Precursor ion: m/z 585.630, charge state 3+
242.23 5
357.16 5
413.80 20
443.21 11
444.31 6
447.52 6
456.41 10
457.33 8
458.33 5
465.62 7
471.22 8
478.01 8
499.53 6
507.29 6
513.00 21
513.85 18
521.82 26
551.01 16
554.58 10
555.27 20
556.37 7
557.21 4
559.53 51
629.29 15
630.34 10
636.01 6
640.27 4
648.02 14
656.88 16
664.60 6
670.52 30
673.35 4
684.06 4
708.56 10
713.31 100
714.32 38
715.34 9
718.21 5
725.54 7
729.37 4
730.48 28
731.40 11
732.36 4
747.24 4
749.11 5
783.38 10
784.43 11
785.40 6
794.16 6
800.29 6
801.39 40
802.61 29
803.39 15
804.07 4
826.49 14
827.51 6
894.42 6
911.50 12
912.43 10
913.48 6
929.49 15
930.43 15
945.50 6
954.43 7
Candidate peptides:
* HFGELEIQATWYEK(+4) (prob. 99%)
PTMs: a SILAC label on K14 | Molecular formula: C82H111[2H]4N19O24 | Theoretical neutral mass: 1753.8613 Da | Bond coverage: 7 of 13 | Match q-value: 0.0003 | Protein match: Serine/threonine-protein kinase mTOR (MTOR, P42345) | Position in protein: 1439-1452 | Organism: Homo sapiens | Neutral mass: 1753.868 Da | Order not shown by the fragments: H1-E4, L5-E6, Y12-K14
Peaks accounted for: y3 at 443.21; y4 at 629.29; y5 at 730.48; y6 at 801.39; y7 at 929.49; y8²⁺ at 521.82; b4 at 471.22; b6 at 713.31; b7 at 826.49; b7²⁺ at 413.80; b8 at 954.43; b8²⁺ at 478.01; b11²⁺ at 656.88; y6-H2O at 783.38; y7-H2O²⁺ at 456.41; b11-H2O²⁺ at 648.02; y8-H2O²⁺ or b9²⁺ at 513.00; b10-NH3²⁺ or b10-H2O²⁺ at 555.27; b6 13C at 714.32; y5 13C at 731.40; b7 13C at 827.51

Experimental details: Species: Homo sapiens. The study identifies interaction partners of the retromer-associated sorting nexin SNX3 in human cells to understand how SNX3-retromer sorts the Wnt chaperone Wntless. GFP, GFP-SNX3 and GFP-SNX12 expressing RPE-1 cells were SILAC-labelled, immunoisolated with GFP traps, pooled and analysed together in one multiplexed LC-MS/MS dataset. Recorded for this sample: strain: RPE-1; material: cell lysate; extract: GFP nanotrap immunoprecipitation; silac channels: GFP (light), GFP-SNX3 (medium), GFP-SNX12 (heavy). Protein digestion was performed with trypsin. The instrument was LTQ Orbitrap Velos, and the fragmentation method was CID. Fragments were measured at unit resolution, so match them within 0.5 m/z.